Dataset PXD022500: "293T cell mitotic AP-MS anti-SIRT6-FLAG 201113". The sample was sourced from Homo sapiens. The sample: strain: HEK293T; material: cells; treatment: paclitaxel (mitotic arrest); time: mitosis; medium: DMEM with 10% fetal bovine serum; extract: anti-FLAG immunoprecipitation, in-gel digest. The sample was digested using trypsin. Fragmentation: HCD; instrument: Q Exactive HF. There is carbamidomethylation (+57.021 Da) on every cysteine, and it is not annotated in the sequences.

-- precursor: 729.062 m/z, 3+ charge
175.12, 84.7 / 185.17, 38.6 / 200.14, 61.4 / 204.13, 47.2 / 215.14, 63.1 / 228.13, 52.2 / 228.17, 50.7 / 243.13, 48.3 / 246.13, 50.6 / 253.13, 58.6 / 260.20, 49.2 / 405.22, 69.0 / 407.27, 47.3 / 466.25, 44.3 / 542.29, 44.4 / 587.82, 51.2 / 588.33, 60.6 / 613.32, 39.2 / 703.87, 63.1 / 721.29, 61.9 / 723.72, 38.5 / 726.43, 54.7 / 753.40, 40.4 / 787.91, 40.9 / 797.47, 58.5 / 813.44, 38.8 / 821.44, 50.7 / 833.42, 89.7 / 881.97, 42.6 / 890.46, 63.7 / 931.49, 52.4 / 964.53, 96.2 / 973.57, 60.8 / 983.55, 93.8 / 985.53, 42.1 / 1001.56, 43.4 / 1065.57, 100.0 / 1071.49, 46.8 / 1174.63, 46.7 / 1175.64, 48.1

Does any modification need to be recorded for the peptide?
Nope.

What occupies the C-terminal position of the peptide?
It is lysine (K).

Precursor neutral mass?
2184.164 Da, i.e. (m/z − 1.00728) × 3.

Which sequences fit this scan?
GPLHHATVLGHTGQVCLFLK
P(correct): 99%
Close rivals: none found

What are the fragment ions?
200.14 [int QV-CO] | 204.13 [y3 2+] | 228.13 [int QV] | 260.20 [y2] | 405.22 [b4] | 407.27 [y3] | 542.29 [b5] | 613.32 [b6] | 703.87 [b14 2+] | 753.40 [b15 2+] | 813.44 [b8] | 833.42 [b16 2+] | 881.97 [y16-H2O 2+] | 964.53 [y8] | 983.55 [b10] | 1065.57 [y9]

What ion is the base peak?
The peak at m/z 1065.57 is assigned to y9, which represents the last 9 residues (TGQVCLFLK), charge 1+.

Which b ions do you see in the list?
b4, b5, b6, b8, b10, b14, b15 and b16.

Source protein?
Arf-GAP with coiled-coil, ANK repeat and PH domain-containing protein 2 (ACAP2, Q15057), residues 676 to 695.